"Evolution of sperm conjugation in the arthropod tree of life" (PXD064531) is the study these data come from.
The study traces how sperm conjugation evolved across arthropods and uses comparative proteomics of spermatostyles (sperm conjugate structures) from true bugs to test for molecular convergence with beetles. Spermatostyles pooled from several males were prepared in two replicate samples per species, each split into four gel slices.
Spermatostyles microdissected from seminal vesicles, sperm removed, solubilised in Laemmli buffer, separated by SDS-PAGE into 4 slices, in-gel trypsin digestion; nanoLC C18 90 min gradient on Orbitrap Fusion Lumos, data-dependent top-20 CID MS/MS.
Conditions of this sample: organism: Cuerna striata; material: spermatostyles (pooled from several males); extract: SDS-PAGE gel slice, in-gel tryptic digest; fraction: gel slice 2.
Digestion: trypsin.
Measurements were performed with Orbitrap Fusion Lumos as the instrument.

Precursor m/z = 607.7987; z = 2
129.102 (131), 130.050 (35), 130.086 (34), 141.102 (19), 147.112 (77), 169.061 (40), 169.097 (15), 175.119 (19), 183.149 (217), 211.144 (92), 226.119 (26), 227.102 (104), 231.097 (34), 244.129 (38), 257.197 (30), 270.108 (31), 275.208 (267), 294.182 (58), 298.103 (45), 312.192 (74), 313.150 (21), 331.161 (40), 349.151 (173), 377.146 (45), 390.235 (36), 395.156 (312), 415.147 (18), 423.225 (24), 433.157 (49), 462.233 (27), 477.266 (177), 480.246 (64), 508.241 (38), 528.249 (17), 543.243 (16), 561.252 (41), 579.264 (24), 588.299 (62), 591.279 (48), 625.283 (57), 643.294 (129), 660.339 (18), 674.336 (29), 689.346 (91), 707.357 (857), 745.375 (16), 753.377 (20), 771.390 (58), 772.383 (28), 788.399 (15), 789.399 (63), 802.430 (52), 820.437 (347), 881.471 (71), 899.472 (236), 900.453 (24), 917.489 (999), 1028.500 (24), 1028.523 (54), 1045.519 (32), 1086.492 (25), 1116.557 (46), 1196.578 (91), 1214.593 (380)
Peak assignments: 147.112 is y1 +K, 275.208 is y2 +K, 390.235 is y3 +D, 477.266 is y4 +S, 707.357 is y6 +TE, 820.437 is y7 +L, 917.489 is y8 +P, 169.061 is b2 +(-17.03)-QG, 298.103 is b3 +E, 395.156 is b4 +P, 508.241 is b5 +L, 129.102 is y1-H2O, 130.086 is y1-NH3, 257.197 is y2-H2O, 588.299 is y5-H2O, 689.346 is y6-H2O, 802.430 is y7-H2O, 1028.523 is y9-H2O, 377.146 is b4-H2O, 591.279 is b6-H2O, 270.108 is a3, 480.246 is a5, 1214.593 is precursor, 183.149 is int PL-CO, 211.144 is int PL, 227.102 is int EP, 231.097 is int TE, 244.129 is int DK, 294.182 is int PLT-H2O, 312.192 is int PLT, 313.150 is int SDK-H2O, 331.161 is int SDK, 433.157 is int TESD, 643.294 is int PLTESD
Possible sequences:
- (-17.03)-QGEPLTESDKK (confident, 99%)
Modified residues: cyclisation to pyroglutamate on the N-terminus; Theoretical neutral mass: 1213.5826 Da; Precursor mass error: +0.2 ppm; Explained intensity: 80%; Cleavages seen: 8 of 10; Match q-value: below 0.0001; Order not shown by the fragments: Q1-G2, T6-E7